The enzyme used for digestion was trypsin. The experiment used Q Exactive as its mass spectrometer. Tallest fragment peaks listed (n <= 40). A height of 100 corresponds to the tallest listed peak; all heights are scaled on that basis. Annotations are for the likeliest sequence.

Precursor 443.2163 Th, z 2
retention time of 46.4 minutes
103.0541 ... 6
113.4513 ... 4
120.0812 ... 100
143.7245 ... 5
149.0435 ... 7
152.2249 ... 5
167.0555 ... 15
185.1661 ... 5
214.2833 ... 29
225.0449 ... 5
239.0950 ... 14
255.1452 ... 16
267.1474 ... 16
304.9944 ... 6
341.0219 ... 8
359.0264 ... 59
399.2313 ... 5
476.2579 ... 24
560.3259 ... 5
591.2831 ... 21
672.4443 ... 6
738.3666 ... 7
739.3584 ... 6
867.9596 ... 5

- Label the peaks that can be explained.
  * 476.2579 = y4
* 591.2831 = y5
* 738.3666 = y6
* 255.1452 = y2-NH3
* 267.1474 = a2
* 120.0812 = immonium F

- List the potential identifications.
  FFDGFPR
P(correct): 0.99

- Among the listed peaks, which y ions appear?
  y4, y5 and y6.

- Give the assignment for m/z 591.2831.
  The ion at m/z 591.2831 is y5, corresponding to the last 5 residues (DGFPR), charge 1+.

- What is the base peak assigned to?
  m/z 120.0812 is labelled immonium F, which refers to the immonium ion of phenylalanine.